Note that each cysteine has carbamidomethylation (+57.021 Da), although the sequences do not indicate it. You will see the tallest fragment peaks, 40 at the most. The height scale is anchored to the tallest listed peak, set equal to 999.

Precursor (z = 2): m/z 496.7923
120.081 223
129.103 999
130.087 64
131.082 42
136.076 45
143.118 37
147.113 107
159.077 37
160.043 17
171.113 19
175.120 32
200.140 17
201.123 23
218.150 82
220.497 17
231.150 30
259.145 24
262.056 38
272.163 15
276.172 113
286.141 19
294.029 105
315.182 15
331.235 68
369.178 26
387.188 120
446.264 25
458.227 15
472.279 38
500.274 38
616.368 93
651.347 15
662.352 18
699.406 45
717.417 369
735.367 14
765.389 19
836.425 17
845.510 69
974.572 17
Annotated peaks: 120.081 Imm-F | 129.103 y1-H2O+ | 130.087 y1-NH3+ | 131.082 internal TG-CO | 143.118 internal GL-CO | 147.113 y1+ | 159.077 internal TG | 171.113 internal GL | 200.140 y2-H2O+ | 201.123 y2-NH3+ | 218.150 y2+ | 259.145 b2-NH3+ | 272.163 internal TGL | 276.172 b2+ | 286.141 internal GLD | 331.235 y3+ | 387.188 internal TGLD | 446.264 y4+ | 616.368 y6+ | 662.352 b6+ | 699.406 y7-H2O+ | 717.417 y7+ | 845.510 y8+
Peptide call: FKTGLDIAK
Confidence: high, 99%
Calculated mass: 991.5702 Da; Error: -0.2 ppm; Backbone bonds with an ion: 7 of 8; Measured neutral mass: 991.570 Da; Residues whose order the peaks leave open: G4-L5

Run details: Proteolysis: trypsin. Recorded on Orbitrap Fusion. The software merged each recognised isotope cluster into one peak at charge 1.